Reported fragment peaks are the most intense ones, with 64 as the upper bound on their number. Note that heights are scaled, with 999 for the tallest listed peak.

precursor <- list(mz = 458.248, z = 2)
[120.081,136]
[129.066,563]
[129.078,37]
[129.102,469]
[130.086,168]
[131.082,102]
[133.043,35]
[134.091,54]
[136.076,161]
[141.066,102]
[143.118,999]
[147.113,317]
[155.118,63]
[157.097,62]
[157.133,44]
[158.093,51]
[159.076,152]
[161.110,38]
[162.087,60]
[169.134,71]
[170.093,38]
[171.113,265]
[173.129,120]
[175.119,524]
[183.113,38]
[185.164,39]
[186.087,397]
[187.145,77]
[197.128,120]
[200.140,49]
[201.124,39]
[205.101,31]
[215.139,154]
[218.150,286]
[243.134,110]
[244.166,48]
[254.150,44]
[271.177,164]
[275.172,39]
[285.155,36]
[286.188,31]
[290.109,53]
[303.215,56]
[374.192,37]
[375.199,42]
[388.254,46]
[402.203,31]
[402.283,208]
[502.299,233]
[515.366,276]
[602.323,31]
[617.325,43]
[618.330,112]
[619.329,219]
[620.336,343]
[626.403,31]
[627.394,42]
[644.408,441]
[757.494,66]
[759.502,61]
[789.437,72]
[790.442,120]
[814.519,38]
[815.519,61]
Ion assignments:
147.113	y1
218.150	y2
388.254	y4
502.299	y6
617.325	y7
129.066	b2
186.087	b3
129.102	y1-H2O
130.086	y1-NH3
200.140	y2-H2O
201.124	y2-NH3
158.093	a3
285.155	int GGGL
First choice: GAGLDGGGLAK
Conf.: 99%
Mods: none; Chemical formula: C38H66N12O14; Calculated monoisotopic mass: 914.4821 Da; Explained intensity: 30%; Bond coverage: 7 of 10; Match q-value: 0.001; Stretches of unproven order: G1-A2, G8-L9
Probably mixed in: TGIEIVKR [z=2] - b2 159.076, y1 175.119, y2 303.215, y3 402.283, y4 515.366, y5 644.408, y6 757.494, y7 814.519

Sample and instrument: Proteolysis was carried out with trypsin. Data were collected with HCD fragmentation on Q Exactive HF.